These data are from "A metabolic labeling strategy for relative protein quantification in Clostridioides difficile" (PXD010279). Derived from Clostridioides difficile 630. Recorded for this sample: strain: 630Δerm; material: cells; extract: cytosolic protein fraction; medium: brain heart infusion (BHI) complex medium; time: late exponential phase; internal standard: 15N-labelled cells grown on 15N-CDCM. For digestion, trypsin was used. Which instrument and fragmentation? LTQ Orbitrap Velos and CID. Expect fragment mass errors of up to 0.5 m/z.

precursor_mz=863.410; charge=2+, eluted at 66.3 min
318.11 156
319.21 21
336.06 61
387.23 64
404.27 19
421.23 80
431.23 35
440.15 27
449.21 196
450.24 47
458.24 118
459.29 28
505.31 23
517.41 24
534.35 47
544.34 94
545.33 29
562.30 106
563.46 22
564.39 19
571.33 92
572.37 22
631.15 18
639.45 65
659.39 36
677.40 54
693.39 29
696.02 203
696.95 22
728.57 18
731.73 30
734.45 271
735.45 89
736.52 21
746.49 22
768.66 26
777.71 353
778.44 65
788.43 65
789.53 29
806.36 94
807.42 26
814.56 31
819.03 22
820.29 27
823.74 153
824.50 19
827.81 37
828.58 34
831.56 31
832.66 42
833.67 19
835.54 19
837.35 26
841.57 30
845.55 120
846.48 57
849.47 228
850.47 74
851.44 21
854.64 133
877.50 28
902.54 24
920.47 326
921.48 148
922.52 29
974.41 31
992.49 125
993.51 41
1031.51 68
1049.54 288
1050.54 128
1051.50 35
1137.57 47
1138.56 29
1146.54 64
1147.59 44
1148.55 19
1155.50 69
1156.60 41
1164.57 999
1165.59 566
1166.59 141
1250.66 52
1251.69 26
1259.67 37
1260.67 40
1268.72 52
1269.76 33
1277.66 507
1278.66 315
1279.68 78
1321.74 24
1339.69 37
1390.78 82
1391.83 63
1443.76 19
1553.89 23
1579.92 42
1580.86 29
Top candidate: ATYLIDEADYIACHK [very high, 99%]
Mods: none
Formula: C77H116N18O25S
Intensity explained: 83%
Bonds covered: 11 of 14
Protein: Pyruvate:ferredoxin oxidoreductase (pfo, Q183B6)
Taxon: Clostridioides difficile
Precursor neutral mass: 1724.805 Da
Annotated peaks:
- 318.11: b3-H2O
- 387.23: y3
- 421.23: a4
- 431.23: b4-H2O
- 440.15: y4-H2O
- 449.21: b4
- 450.24: b4 isotope
- 458.24: y4
- 459.29: y4 isotope
- 534.35: a5
- 544.34: b5-H2O
- 562.30: b5
- 563.46: b5 isotope
- 571.33: y5
- 572.37: y5 isotope
- 639.45: y11^2
- 659.39: b6-H2O
- 677.40: b6
- 696.02: y12^2
- 734.45: y6
- 735.45: y6 isotope
- 777.71: y13^2
- 778.44: a7
- 788.43: b7-H2O
- 789.53: b7-H2O isotope
- 806.36: b7
- 807.42: b7 isotope
- 849.47: y7
- 850.47: y7 isotope
- 854.64: precursor-H2O^2
- 877.50: b8
- 902.54: y8-H2O
- 920.47: y8
- 921.48: y8 isotope
- 974.41: b9-H2O
- 992.49: b9
- 993.51: b9 isotope
- 1031.51: y9-H2O
- 1049.54: y9
- 1050.54: y9 isotope
- 1137.57: b10-H2O
- 1138.56: b10-H2O isotope
- 1146.54: y10-H2O
- 1155.50: b10
- 1156.60: b10 isotope
- 1164.57: y10
- 1165.59: y10 isotope
- 1250.66: b11-H2O
- 1251.69: b11-H2O isotope
- 1259.67: y11-H2O
- 1260.67: y11-NH3
- 1268.72: b11
- 1269.76: b11 isotope
- 1277.66: y11
- 1278.66: y11 isotope
- 1321.74: b12-H2O
- 1339.69: b12
- 1390.78: y12
- 1391.83: y12 isotope
- 1553.89: y13